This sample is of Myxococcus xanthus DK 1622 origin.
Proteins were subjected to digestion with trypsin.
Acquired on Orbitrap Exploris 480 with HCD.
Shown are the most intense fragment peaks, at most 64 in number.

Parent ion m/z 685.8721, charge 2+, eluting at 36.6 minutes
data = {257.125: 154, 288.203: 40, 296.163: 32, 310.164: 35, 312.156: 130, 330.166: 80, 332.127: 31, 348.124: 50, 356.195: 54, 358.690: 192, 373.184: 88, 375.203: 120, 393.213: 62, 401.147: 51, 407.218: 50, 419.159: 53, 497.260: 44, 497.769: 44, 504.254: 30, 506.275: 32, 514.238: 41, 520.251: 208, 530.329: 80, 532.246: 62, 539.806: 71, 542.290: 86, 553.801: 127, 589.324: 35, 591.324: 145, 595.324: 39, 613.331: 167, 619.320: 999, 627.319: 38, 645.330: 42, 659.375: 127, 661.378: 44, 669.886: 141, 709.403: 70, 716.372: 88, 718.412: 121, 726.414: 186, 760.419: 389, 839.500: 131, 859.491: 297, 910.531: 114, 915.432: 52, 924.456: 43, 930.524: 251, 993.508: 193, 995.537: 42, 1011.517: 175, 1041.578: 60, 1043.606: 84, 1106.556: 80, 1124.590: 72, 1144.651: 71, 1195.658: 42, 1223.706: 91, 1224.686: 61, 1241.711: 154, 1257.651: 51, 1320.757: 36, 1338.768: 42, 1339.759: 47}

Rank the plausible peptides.
LSEMALLASVVHT (confidence 0.99)

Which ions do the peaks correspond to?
[(257.13, "y2"), (356.20, "y3"), (542.29, "y5"), (613.33, "y6"), (726.41, "y7"), (839.50, "y8"), (910.53, "y9"), (1041.58, "y10"), (1257.65, "y12"), (330.17, "b3"), (532.25, "b5"), (645.33, "b6"), (595.32, "y6-H2O"), (312.16, "b3-H2O"), (514.24, "b5-H2O"), (627.32, "b6-H2O"), (332.13, "EMA internal"), (348.12, "SEM internal"), (419.16, "SEMA internal")]

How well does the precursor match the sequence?
The calculated value is m/z 685.8710, and the resulting error is +1.5 ppm.

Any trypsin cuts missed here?
No.